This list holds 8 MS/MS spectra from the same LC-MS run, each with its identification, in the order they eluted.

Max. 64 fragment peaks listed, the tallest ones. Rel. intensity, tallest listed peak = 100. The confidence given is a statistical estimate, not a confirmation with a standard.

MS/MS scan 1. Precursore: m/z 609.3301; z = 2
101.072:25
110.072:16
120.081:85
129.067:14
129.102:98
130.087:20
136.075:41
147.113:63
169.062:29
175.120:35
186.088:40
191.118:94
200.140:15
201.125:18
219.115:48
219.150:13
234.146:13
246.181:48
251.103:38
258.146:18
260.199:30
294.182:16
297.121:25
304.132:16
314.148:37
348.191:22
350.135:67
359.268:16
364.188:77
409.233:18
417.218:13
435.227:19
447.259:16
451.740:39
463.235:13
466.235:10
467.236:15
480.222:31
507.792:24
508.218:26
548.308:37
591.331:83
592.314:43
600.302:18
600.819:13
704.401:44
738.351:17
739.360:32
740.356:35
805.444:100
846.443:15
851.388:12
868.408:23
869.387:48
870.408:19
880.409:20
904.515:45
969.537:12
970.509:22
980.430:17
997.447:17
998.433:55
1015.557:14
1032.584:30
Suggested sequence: GQQVTGVTVSNK
Est. probability: 99%
PTMs: none
Elemental formula: C50H88N16O19
Calculated monoisotopic mass: 1216.6412 Da
Error: +3.7 ppm
Ions assigned:
m/z 101.072: immonium Q
m/z 129.102: y1-H2O
m/z 130.087: y1-NH3
m/z 147.113: y1
m/z 169.062: b2-NH3
m/z 186.088: b2
m/z 258.146: VTG internal
m/z 297.121: b3-NH3
m/z 314.148: b3
m/z 348.191: y3
m/z 447.259: y4
m/z 507.792: y10-H2O++
m/z 548.308: y5
m/z 600.819: precursor-NH3++
m/z 704.401: y7
m/z 805.444: y8
m/z 904.515: y9
m/z 1015.557: y10-NH3
m/z 1032.584: y10

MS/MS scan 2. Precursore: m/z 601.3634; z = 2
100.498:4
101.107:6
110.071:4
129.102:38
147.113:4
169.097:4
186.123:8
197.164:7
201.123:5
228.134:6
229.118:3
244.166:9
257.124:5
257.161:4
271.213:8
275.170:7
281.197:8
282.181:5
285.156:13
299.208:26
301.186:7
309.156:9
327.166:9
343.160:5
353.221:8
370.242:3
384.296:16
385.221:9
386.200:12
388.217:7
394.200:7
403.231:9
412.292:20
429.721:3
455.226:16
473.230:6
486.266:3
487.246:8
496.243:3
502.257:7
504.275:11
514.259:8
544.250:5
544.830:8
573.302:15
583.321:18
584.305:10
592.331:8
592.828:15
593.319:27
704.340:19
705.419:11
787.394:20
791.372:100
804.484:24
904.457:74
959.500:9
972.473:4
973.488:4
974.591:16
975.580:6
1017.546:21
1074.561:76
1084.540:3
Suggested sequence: INGIVIDKTTK
Est. probability: 90%
PTMs: none
Elemental formula: C53H96N14O17
Calculated monoisotopic mass: 1200.7078 Da
Error: +3.7 ppm
Ions assigned:
m/z 101.107: immonium K
m/z 129.102: y1-H2O
m/z 147.113: y1
m/z 228.134: b2
m/z 257.161: a3
m/z 285.156: b3
m/z 592.331: y5
m/z 705.419: y6
m/z 804.484: y7
m/z 974.591: y9

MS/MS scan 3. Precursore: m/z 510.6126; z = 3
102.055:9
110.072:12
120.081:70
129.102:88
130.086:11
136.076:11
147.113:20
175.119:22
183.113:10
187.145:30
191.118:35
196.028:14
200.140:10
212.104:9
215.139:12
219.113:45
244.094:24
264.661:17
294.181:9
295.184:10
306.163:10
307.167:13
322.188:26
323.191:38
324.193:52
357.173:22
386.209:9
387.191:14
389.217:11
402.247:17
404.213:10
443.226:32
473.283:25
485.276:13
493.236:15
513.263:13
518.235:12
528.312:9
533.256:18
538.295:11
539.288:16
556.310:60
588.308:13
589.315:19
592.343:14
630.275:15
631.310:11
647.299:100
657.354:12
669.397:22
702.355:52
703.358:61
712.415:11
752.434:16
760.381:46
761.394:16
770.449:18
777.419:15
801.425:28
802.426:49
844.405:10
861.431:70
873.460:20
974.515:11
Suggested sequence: AKNEIITLNEQEK
Est. probability: 99%
PTMs: none
Elemental formula: C65H112N18O24
Calculated monoisotopic mass: 1528.8097 Da
Error: +4.1 ppm
Ions assigned:
m/z 102.055: immonium E
m/z 129.102: y1-H2O
m/z 130.086: y1-NH3
m/z 147.113: y1
m/z 183.113: b2-NH3
m/z 200.140: b2
m/z 387.191: y3-NH3
m/z 404.213: y3
m/z 443.226: b4
m/z 528.312: a5
m/z 533.256: y4
m/z 538.295: b5-H2O
m/z 539.288: b5-NH3
m/z 556.310: b5
m/z 630.275: y5-NH3
m/z 647.299: y5
m/z 669.397: b6
m/z 752.434: b7-H2O
m/z 760.381: y6
m/z 770.449: b7
m/z 844.405: y7-NH3
m/z 861.431: y7
m/z 974.515: y8

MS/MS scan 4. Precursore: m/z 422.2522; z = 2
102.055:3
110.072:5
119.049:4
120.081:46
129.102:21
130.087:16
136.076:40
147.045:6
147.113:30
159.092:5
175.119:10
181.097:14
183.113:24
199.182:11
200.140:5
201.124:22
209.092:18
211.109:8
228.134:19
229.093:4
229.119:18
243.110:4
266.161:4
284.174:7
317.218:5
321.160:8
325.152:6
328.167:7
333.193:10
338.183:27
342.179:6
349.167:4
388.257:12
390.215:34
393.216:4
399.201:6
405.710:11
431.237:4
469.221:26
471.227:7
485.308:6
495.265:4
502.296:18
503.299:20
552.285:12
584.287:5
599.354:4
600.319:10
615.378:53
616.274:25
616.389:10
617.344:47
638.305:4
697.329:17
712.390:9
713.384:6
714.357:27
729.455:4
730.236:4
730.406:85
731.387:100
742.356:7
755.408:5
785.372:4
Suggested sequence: LDLNAGIK
Est. probability: 99%
PTMs: none
Elemental formula: C37H66N10O12
Calculated monoisotopic mass: 842.4862 Da
Error: +4.4 ppm
Ions assigned:
m/z 129.102: y1-H2O
m/z 130.087: y1-NH3
m/z 147.113: y1
m/z 201.124: a2
m/z 211.109: b2-H2O
m/z 229.119: b2
m/z 243.110: NAG internal
m/z 317.218: y3
m/z 388.257: y4
m/z 502.296: y5
m/z 615.378: y6
m/z 712.390: y7-H2O
m/z 713.384: y7-NH3
m/z 730.406: y7
Likely also present: LNNLGWK [z=2] - b2 228.134, y2 333.193, b3 342.179, y3 390.215, y4 503.299, y5 617.344, y6 731.387

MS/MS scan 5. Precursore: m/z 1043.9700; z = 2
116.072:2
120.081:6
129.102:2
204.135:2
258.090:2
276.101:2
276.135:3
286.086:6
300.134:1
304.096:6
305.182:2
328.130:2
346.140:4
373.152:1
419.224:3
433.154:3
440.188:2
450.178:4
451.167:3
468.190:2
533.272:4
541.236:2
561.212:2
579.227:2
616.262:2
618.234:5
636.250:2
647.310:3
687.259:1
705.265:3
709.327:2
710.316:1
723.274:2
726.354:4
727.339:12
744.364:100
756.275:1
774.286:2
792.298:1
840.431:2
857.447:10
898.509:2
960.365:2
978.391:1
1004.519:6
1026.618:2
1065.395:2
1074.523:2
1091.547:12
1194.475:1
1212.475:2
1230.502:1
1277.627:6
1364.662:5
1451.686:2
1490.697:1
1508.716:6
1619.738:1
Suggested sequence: EC[+71.0371]FQGSSWSFIPNNNTGK
Est. probability: 90%
Ions assigned:
m/z 120.081: immonium F
m/z 129.102: y1-H2O
m/z 204.135: y2
m/z 276.101: a2
m/z 276.135: FQ internal
m/z 286.086: b2-H2O
m/z 304.096: b2
m/z 305.182: y3
m/z 419.224: y4
m/z 433.154: b3-H2O
m/z 440.188: PNNN internal
m/z 450.178: C[+71.0371]FQ internal
m/z 451.167: b3
m/z 533.272: y5
m/z 541.236: PNNNT internal
m/z 561.212: b4-H2O
m/z 579.227: b4
m/z 618.234: b5-H2O
m/z 636.250: b5
m/z 647.310: y6
m/z 705.265: b6-H2O
m/z 723.274: b6
m/z 726.354: y13++
m/z 727.339: y7-NH3
m/z 744.364: y7
m/z 792.298: b7-H2O
m/z 840.431: y8-NH3
m/z 857.447: y8
m/z 978.391: b8-H2O
m/z 1004.519: y9
m/z 1065.395: b9-H2O
m/z 1074.523: y10-NH3
m/z 1091.547: y10
m/z 1212.475: b10-H2O
m/z 1230.502: b10
m/z 1277.627: y11
m/z 1364.662: y12
m/z 1451.686: y13
m/z 1490.697: y14-H2O
m/z 1508.716: y14
m/z 1619.738: y15-NH3

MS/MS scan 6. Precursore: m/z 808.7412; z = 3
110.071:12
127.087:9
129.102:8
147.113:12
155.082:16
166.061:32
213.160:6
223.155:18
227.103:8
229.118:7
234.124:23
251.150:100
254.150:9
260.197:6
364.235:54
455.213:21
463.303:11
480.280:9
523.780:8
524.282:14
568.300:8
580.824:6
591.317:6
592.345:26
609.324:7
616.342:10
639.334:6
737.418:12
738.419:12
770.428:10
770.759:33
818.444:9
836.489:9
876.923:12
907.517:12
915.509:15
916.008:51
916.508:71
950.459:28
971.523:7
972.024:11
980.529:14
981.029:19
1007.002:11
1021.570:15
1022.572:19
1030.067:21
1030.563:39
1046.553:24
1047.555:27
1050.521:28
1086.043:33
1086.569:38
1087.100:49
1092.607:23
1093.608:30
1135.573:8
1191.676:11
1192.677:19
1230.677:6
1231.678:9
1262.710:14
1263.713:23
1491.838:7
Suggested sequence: GPVASIFYQGLDRAGESIESAEK
Est. probability: 90%
PTMs: none
Elemental formula: C106H166N28O37
Calculated monoisotopic mass: 2423.1969 Da
Error: +2.0 ppm
Ions assigned:
m/z 127.087: a2
m/z 129.102: y1-H2O
m/z 147.113: y1
m/z 155.082: b2
m/z 254.150: b3
m/z 876.923: y16++
m/z 950.459: y17++
m/z 1007.002: y18++
m/z 1050.521: y19++
m/z 1086.043: y20++
m/z 1135.573: y21++
Likely also present: IHIVEPELDIAVANAVKEGYLK [z=3] - b2 251.150, y2 260.197, b3 364.235, b4 463.303, y4 480.280, b5 592.345, y5 609.324, y6 737.418, b7 818.444, y7 836.489, y9 1021.570, b9 1046.553, y10 1092.607, y11 1191.676, b11 1230.677, y12 1262.710

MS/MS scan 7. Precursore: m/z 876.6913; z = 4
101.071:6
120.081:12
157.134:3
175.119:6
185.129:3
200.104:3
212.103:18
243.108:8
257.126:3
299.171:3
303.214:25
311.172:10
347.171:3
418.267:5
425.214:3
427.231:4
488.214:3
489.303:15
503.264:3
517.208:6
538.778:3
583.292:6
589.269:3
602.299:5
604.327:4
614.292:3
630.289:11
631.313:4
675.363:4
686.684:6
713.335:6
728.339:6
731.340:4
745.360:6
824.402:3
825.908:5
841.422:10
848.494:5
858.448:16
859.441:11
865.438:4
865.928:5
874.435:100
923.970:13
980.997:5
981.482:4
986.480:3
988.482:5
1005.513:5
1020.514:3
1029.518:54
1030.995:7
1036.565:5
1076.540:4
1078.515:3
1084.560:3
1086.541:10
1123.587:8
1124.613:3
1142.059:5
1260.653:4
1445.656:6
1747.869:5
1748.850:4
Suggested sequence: LANQGFNIFAQQNPNVPGGFEHSGMFALVDKR
Est. probability: 99%
PTMs: none
Elemental formula: C157H235N45O45S
Calculated monoisotopic mass: 3502.7204 Da
Error: +4.5 ppm
Ions assigned:
m/z 101.071: immonium Q
m/z 120.081: immonium F
m/z 157.134: a2
m/z 175.119: y1
m/z 185.129: b2
m/z 200.104: AQ internal
m/z 212.103: NP internal
m/z 243.108: NQ internal
m/z 257.126: QQ internal
m/z 299.171: b3
m/z 303.214: y2
m/z 311.172: PNV internal
m/z 347.171: FAQ internal
m/z 425.214: NPNV internal
m/z 427.231: b4
m/z 488.214: PGGFE internal
m/z 583.292: y16+++
m/z 614.292: b6-NH3
m/z 631.313: b6
m/z 686.684: y19+++
m/z 728.339: b7-NH3
m/z 745.360: b7
m/z 825.908: y15++
m/z 841.422: b8-NH3
m/z 848.494: y7
m/z 858.448: b8
m/z 865.438: y16-H2O++
m/z 865.928: y16-NH3++
m/z 874.435: y16++
m/z 923.970: y17++
m/z 980.997: y18++
m/z 988.482: b9-NH3
m/z 1005.513: b9
m/z 1020.514: y19-H2O++
m/z 1029.518: y19++
m/z 1036.565: y9
m/z 1076.540: b10
m/z 1086.541: y20++
m/z 1123.587: y10
m/z 1142.059: y21-NH3++
m/z 1260.653: y11
m/z 1747.869: y16

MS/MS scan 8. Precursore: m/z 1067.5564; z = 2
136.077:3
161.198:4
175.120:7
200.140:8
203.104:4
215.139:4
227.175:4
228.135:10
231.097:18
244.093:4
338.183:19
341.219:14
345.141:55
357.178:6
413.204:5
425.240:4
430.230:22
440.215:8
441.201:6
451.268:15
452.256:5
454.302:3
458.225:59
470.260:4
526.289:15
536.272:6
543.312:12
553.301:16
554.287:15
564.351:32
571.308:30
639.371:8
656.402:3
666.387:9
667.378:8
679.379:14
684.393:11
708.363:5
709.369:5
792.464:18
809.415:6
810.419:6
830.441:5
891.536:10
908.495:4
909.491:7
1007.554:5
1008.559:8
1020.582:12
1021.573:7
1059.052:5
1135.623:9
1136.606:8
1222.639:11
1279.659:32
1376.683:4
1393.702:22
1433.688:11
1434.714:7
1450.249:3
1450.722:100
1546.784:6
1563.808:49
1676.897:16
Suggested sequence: TENLLLGNGSDEVLDLIYR
Est. probability: 99%
PTMs: none
Elemental formula: C93H152N24O33
Calculated monoisotopic mass: 2133.0954 Da
Error: +1.4 ppm
Ions assigned:
m/z 136.077: immonium Y
m/z 175.120: y1
m/z 200.140: NL-CO internal
m/z 203.104: a2
m/z 227.175: LL internal
m/z 228.135: NL internal
m/z 231.097: b2
m/z 244.093: EN internal
m/z 338.183: y2
m/z 341.219: NLL internal
m/z 345.141: b3
m/z 357.178: ENL internal
m/z 430.230: a4
m/z 440.215: b4-H2O
m/z 441.201: b4-NH3
m/z 451.268: y3
m/z 454.302: NLLL internal
m/z 458.225: b4
m/z 470.260: ENLL internal
m/z 543.312: a5
m/z 553.301: b5-H2O
m/z 554.287: b5-NH3
m/z 564.351: y4
m/z 571.308: b5
m/z 656.402: a6
m/z 666.387: b6-H2O
m/z 679.379: y5
m/z 684.393: b6
m/z 792.464: y6
m/z 830.441: y15-NH3++
m/z 891.536: y7
m/z 1020.582: y8
m/z 1059.052: precursor-NH3++
m/z 1222.639: y10
m/z 1279.659: y11
m/z 1376.683: y12-NH3
m/z 1393.702: y12
m/z 1433.688: y13-NH3
m/z 1450.722: y13
m/z 1546.784: y14-NH3
m/z 1563.808: y14
m/z 1676.897: y15

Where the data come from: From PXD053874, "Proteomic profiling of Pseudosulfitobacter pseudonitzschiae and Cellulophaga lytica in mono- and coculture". Species in the dataset: Cellulophaga lytica and Pseudosulfitobacter pseudonitzschiae. Cells harvested from RMAR agar plates, lysed in SDS/DTT buffer by sonication, digested using protein aggregation capture on microparticles; nano-LC (nLC1000) Orbitrap Exploris 480 data-dependent MS/MS, label-free quantification with MaxQuant. Recorded for this sample: material: cells from agar colonies; medium: RMAR agar (1.2% agar). The peptides come from proteins digested with trypsin. Recorded with HCD fragmentation (instrument: Orbitrap Exploris 480).